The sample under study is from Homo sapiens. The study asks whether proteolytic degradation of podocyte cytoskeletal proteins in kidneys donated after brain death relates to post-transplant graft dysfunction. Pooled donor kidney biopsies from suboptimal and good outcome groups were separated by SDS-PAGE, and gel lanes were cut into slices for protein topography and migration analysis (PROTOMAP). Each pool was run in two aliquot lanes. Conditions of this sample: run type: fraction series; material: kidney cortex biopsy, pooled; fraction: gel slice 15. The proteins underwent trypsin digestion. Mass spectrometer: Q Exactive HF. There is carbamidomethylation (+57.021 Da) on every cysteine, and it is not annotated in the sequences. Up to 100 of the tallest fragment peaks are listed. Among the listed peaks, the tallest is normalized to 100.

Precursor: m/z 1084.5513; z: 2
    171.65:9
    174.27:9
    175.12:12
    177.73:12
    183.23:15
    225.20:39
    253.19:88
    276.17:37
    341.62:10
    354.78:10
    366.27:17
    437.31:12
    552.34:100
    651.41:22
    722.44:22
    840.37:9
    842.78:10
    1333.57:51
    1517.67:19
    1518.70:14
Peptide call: (+26)-LLIADVAISASEFMFEETR - 0.90
Calculated mass: 2167.0871 Da | Precursor mass error: +0.4 ppm | Explained intensity: 81% | Bonds covered: 9 of 18 | Source protein: Long-chain specific acyl-CoA dehydrogenase, mitochondrial (ACADL, P28330) | Taxon: Homo sapiens | Measured neutral mass: 2167.088 Da
Assignments:
y1 175.12
a2 225.20
b2 253.19
y2 276.17
b3 366.27
b4 437.31
b5 552.34
b6 651.41
b7 722.44
y11 1333.57
y13 1517.67